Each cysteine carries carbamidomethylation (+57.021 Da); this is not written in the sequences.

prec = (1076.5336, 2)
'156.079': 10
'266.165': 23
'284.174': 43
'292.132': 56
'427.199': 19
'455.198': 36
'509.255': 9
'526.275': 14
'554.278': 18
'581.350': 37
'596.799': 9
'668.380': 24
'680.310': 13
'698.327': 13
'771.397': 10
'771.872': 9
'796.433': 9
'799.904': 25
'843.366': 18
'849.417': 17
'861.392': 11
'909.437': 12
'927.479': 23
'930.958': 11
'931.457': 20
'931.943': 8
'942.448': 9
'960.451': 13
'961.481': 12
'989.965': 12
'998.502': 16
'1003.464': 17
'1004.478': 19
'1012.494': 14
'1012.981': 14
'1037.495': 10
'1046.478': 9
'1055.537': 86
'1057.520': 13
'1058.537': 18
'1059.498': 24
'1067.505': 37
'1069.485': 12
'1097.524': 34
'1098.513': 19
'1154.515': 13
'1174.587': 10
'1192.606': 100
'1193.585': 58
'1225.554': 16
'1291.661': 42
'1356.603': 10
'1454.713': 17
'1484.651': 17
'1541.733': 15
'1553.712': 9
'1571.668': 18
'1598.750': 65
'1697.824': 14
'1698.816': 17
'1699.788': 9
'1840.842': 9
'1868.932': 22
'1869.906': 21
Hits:
1. SGFYVGSYVHGAMQSPSLHK - 99%
PTMs: none; Formula: C97H142N26O28S; Bond coverage: 16 of 19; Protein match: Elongation factor Ts, mitochondrial (TSFM, P43897); Residues: 209-228; Measured neutral mass: 2151.053 Da; Specificity: one end was not made by the enzyme
Peaks accounted for: y11 = 1192.606, y10 = 1055.537, y15 = 1598.750, b3 = 292.132, y2 = 284.174, y12 = 1291.661, parent-H2O²⁺ = 1067.505, y5 = 581.350, b4 = 455.198, b10 = 1097.524, y15²⁺ = 799.904, y6 = 668.380, y8 = 927.479, y17²⁺ isotope = 931.457, y18²⁺ = 1004.478, a4 = 427.199, b15 = 1571.668, b8-H2O = 843.366, y16 isotope = 1698.816, y16²⁺ = 849.417, b19²⁺ = 1003.464, b14 = 1484.651, y13 = 1454.713, b12 = 1225.554, y9 = 998.502, y14 = 1541.733, y16 = 1697.824, b7 = 698.327, b11 = 1154.515, b9 = 960.451, b7-H2O = 680.310, y17²⁺ = 930.958, b8 = 861.392, y11-H2O = 1174.587, b13 = 1356.603, b15-H2O = 1553.712, y7 = 796.433, y11²⁺ = 596.799, b9-H2O = 942.448

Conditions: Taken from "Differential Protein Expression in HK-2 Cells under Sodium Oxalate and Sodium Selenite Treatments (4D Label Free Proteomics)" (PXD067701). The sample was taken from Homo sapiens. Recorded for this sample: strain: HK-2; material: cells; treatment: sodium oxalate. Peptides were generated by digestion with trypsin. MS2 spectra: HCD, acquired on Q Exactive.